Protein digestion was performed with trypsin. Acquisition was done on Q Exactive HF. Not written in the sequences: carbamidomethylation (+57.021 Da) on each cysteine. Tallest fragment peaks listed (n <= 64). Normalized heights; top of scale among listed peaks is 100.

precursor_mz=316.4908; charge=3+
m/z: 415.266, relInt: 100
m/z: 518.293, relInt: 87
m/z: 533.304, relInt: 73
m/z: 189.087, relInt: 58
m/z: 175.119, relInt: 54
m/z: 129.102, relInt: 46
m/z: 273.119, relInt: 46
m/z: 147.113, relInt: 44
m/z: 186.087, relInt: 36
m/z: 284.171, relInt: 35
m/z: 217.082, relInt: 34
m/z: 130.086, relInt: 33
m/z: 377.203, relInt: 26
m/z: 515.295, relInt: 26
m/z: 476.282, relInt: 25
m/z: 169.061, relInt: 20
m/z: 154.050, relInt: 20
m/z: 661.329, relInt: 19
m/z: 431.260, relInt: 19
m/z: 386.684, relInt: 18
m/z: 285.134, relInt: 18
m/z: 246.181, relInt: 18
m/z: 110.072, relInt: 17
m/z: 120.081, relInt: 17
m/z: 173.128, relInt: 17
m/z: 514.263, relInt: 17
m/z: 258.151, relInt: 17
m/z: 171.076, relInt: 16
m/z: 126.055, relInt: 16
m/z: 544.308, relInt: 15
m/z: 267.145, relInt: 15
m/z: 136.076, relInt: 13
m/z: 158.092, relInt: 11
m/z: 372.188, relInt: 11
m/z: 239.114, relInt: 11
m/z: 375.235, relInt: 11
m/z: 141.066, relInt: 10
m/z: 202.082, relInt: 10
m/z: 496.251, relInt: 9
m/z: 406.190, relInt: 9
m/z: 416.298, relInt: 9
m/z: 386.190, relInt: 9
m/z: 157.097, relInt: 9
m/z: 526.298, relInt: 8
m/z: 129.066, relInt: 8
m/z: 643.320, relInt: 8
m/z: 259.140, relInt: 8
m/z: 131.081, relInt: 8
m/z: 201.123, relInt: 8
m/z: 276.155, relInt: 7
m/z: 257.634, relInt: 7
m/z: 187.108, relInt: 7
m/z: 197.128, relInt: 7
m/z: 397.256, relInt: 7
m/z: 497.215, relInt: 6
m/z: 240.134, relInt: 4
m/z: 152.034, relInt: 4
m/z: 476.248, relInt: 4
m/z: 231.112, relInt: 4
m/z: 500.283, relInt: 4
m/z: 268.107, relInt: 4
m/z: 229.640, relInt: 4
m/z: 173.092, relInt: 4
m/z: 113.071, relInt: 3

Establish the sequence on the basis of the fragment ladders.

Neutral mass 946.451 Da (precursor m/z 316.4908, 3+).

y series from the C-terminal end, starting value H2O + H+ (19.018):
y1 147.113: +128.095 = K
y2 276.155: +129.042 = E
y3 377.203: +101.048 = T
y4 514.263: +137.060 = H
y5 661.329: +147.066 = F
The whole peptide (MH+) lies 286.13 above the last y ion, matching a gap (residues unknown)

What the steps support is (286.13 Da)FHTEK; they leave the rest open.

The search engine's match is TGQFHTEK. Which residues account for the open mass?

286.13 = TGQ (calculated 286.128)
Its calculated mass is 946.451 Da, and the precursor gives 946.451.

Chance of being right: 99%
Assignments: 147.113 y1, 276.155 y2, 377.203 y3, 514.263 y4, 257.634 y4++, 661.329 y5, 129.102 y1-H2O, 130.086 y1-NH3, 496.251 y4-H2O, 643.320 y5-H2O, 386.190 y6-H2O++, 386.684 y6-NH3++, 141.066 b2-H2O, 131.081 a2, 259.140 a3, 110.072 immonium H, 120.081 immonium F